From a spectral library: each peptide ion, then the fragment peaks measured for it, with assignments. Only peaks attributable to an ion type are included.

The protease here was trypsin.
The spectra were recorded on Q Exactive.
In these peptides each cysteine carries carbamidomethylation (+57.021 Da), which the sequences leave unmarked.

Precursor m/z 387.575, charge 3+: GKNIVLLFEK
120.0815	961	F immonium
129.1028	999	y1-H2O
130.0869	438	y1-NH3
147.1130	705	y1
169.0980	48	b2-NH3
186.1243	753	b2
199.1808	419	internal LL-CO
200.1403	336	internal NI-CO
227.1758	406	internal LL
228.1348	206	internal NI
233.1656	354	internal LF-CO
249.1238	327	internal FE-CO
258.1455	843	y2-H2O
261.1607	234	internal LF
276.1562	522	y2
277.1190	226	internal FE
282.1569	131	b3-H2O
283.1387	103	b3-NH3
300.1676	535	b3
327.2045	102	internal NIV
356.2308	54	internal KNI
374.2461	68	internal LLF
385.2577	540	a4
390.2025	54	internal LFE
395.2410	89	b4-H2O
396.2256	309	b4-NH3
413.2522	585	b4
423.2238	874	y3
484.3256	728	a5
495.2965	80	b5-NH3
512.3218	181	b5
536.3093	429	y4
649.3944	333	y5
Reliability: firm, 99%

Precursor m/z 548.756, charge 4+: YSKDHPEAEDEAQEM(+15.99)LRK
101.0704	81	Q immonium
102.0555	228	E immonium
110.0722	131	H immonium
129.1029	282	y1-H2O
130.0865	27	y1-NH3
136.0760	999	Y immonium
147.1135	86	y1
223.1091	101	a2
298.1422	63	internal PEA
303.2143	21	y2
316.1143	29	internal AED
416.3001	39	y3
429.1952	28	b7^2
468.2203	84	internal SKDH
476.2147	28	b4-H2O
494.2306	35	b4
499.3398	114	y4-CH4SO
542.2128	69	internal PEAED
563.3362	52	y4
603.2927	76	a5
628.3804	190	y5-CH4SO
631.2865	99	b5
692.3751	110	y5
756.4406	128	y6-CH4SO
781.3656	23	y13^2
1172.4878	104	b10
Reliability: firm, 99%